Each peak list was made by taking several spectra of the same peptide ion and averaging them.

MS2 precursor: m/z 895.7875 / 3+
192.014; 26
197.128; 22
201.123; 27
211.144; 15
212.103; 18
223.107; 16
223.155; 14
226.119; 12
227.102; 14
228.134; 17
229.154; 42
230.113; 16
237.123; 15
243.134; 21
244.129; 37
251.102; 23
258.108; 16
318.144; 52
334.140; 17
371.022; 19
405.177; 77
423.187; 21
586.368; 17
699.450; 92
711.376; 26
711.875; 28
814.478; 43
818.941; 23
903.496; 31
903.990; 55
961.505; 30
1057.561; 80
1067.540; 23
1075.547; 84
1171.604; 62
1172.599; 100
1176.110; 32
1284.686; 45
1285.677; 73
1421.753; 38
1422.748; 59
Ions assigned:
586.368  y5+
699.450  y6+ +L
814.478  y7+ +D
1057.561  y10+ +GAD
1172.599  y11+ +N[+0.9840]
1285.677  y12+ +L
1422.748  y13+ +H
711.875  y13++
818.941  y15++ +TL
903.990  y17++ +GI
961.505  y18++ +D
1075.547  y20++ +NN
423.187  b4+
318.144  b3-H2O+
405.177  b4-H2O+
201.123  SI internal
223.107  YS-CO internal
228.134  IN internal
251.102  YS internal
Proposed sequence: ATYSINNDGITLHLN[+0.9840]GADDLGLIQR
Estimated confidence: high, 98%
Modified residues: deamidation on N15
Bond coverage: 12 of 24
From protein: Peptidase B (pepB, P37095)
Order taken from the database: A1-S4, G9-I10, T11-L12, G16-D18, G21-R25

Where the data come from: The origin of the sample is Escherichia coli. Ions fragmented via HCD.